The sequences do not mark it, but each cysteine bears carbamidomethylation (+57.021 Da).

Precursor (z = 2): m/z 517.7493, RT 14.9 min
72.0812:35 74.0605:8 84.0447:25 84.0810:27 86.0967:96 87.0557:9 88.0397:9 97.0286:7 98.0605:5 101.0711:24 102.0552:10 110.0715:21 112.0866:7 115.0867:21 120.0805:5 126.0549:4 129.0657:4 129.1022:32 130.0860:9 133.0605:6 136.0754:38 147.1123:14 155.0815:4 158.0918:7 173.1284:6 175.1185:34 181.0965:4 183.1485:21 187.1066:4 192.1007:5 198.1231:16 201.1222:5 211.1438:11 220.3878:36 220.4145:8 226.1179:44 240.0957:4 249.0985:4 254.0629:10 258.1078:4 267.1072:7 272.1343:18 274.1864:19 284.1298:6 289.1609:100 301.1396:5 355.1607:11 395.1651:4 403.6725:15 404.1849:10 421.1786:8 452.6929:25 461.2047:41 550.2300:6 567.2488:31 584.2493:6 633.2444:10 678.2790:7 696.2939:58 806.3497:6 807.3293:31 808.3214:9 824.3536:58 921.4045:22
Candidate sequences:
* LPQEYDNR, confident, 99%
Monoisotopic mass: 1033.4829 Da | Precursor mass error: +1.1 ppm | Intensity explained: 69% | Cleavages seen: 7 of 7 | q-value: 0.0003 | Protein match: 26S protease regulatory subunit 6A, putative (PF3D7_1130400, Q8II60) | Protein positions: 164-171 | Species: Plasmodium falciparum | Neutral mass: 1033.484 Da | Order not shown by the fragments: none
Assigned peaks:
72.0812 35 ?
74.0605 8 ?
84.0447 25 immonium E-H2O
84.0810 27 ?
86.0967 96 immonium L/I
87.0557 9 immonium N
88.0397 9 immonium D
97.0286 7 ?
98.0605 5 ?
101.0711 24 immonium Q
102.0552 10 immonium E
110.0715 21 ?
112.0866 7 immonium R-NH3
115.0867 21 ?
120.0805 5 ?
126.0549 4 ?
129.0657 4 ?
129.1022 32 ?
130.0860 9 ?
133.0605 6 ?
136.0754 38 immonium Y
147.1123 14 ?
155.0815 4 ?
158.0918 7 y1-NH3
173.1284 6 ?
175.1185 34 y1
181.0965 4 ?
183.1485 21 a2
187.1066 4 ?
192.1007 5 ?
198.1231 16 int. PQ-CO
201.1222 5 ?
211.1438 11 b2
220.3878 36 ?
220.4145 8 ?
226.1179 44 int. PQ
240.0957 4 int. QE-H2O
249.0985 4 ?
254.0629 10 ?
258.1078 4 int. QE
267.1072 7 ?
272.1343 18 y2-NH3
274.1864 19 ?
284.1298 6 y4 2+
289.1609 100 y2
301.1396 5 ?
355.1607 11 int. PQE
395.1651 4 ?
403.6725 15 y6-H2O 2+
404.1849 10 y3
421.1786 8 ?
452.6929 25 y7-NH3 2+
461.2047 41 y7 2+
550.2300 6 y4-NH3
567.2488 31 y4
584.2493 6 ?
633.2444 10 ?
678.2790 7 y5-H2O
696.2939 58 y5
806.3497 6 y6-H2O
807.3293 31 y6-NH3
808.3214 9 ?
824.3536 58 y6
921.4045 22 y7

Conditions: The sample is from Plasmodium falciparum 3D7. Recorded for this sample: genotype: episomal PfRbx1-myc expression; treatment: Myc-Trap immunoprecipitation; extract: anti-Myc immunoprecipitate eluate. Digest: trypsin. Run on Q Exactive HF, fragmented with HCD.